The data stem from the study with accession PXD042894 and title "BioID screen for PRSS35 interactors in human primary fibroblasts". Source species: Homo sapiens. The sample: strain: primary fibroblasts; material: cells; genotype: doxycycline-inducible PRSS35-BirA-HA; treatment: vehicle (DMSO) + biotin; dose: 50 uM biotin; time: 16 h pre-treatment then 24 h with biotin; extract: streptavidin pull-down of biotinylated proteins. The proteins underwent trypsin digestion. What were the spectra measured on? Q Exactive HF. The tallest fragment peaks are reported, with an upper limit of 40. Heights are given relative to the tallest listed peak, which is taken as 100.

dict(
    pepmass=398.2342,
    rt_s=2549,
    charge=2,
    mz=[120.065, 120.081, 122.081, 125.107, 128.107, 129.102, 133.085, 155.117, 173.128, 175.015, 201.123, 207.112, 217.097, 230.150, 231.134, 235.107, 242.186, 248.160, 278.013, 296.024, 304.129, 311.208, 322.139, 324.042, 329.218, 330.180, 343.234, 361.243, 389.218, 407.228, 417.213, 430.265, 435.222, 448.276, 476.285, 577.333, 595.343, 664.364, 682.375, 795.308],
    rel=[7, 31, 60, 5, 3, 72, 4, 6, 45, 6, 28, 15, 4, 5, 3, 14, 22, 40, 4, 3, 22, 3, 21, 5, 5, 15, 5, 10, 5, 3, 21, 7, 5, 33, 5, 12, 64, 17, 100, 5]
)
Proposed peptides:
1) SLFSITK, 0.90
2) LSFSITK, 0.05
The order of two neighbouring residues is in doubt.
Modifications: none; Chemical formula: C37H62N8O11; Monoisotopic mass: 794.4538 Da; Error: +0.1 ppm; Protein: Transcription regulator protein BACH2 (BACH2, Q9BYV9); Protein positions: 343-349; Species: Homo sapiens; Observed mass: 794.454 Da; Order not shown by the fragments: S1-L2, T6-K7
Matched peaks, taking the likeliest candidate:
129.10  y1-H2O
595.34  y5
173.13  a2
248.16  y2
448.28  y4
120.08  imm(F)
201.12  b2
417.21  b4-H2O
330.18  b3-H2O
207.11  internal FS-CO
235.11  internal FS
577.33  y5-H2O
361.24  y3
430.27  y4-H2O
230.15  y2-H2O
343.23  y3-H2O
435.22  b4
217.10  internal FS-H2O
231.13  y2-NH3
407.23  a4